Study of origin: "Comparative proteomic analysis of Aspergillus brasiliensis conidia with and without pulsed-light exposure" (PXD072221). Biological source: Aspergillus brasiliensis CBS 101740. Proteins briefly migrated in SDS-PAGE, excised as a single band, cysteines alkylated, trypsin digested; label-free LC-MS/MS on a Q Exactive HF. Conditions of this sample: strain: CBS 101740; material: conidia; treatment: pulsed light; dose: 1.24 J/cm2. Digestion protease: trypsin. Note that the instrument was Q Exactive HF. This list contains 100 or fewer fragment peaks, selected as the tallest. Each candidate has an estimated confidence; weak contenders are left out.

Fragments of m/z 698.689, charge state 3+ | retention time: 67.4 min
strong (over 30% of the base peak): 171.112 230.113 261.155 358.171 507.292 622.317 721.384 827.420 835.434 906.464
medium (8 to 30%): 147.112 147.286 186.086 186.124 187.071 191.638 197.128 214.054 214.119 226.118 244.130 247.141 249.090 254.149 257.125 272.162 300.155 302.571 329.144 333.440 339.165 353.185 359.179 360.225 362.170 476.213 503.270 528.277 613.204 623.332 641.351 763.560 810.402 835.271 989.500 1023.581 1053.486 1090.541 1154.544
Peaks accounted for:
261.16 → y2
906.46 → y8
171.11 → b2
835.43 → y7
230.11 → internal TQ
622.32 → y5
507.29 → y4
358.17 → internal TQQ
721.38 → y6
827.42 → b8
187.07 → internal GE
360.23 → y3
362.17 → internal LTM[Oxidation]
1053.49 → y9
1154.54 → y10
528.28 → b5
147.11 → y1
476.21 → internal NVDF
300.16 → internal LGE
244.13 → y2-NH3
186.09 → internal AN
989.50 → y9-CH4SO
641.35 → b6
272.16 → b3
247.14 → internal FV
249.09 → internal TM[Oxidation]
810.40 → b8-NH3
214.12 → internal NV
329.14 → internal NVD
254.15 → y4²⁺
257.13 → internal QQ
186.12 → internal NV-CO
Likeliest peptide: AVTQQLGELTM[Oxidation]ANVDFVNK - very high
Modified residues: oxidation on M11
Cleavages seen: 15 of 18
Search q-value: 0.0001
Protein match: linoleate 8R-lipoxygenase (ASPBRDRAFT_127895, A0A1L9UH05)
Residues: 817-835
Taxon: Aspergillus brasiliensis
Measured neutral mass: 2093.045 Da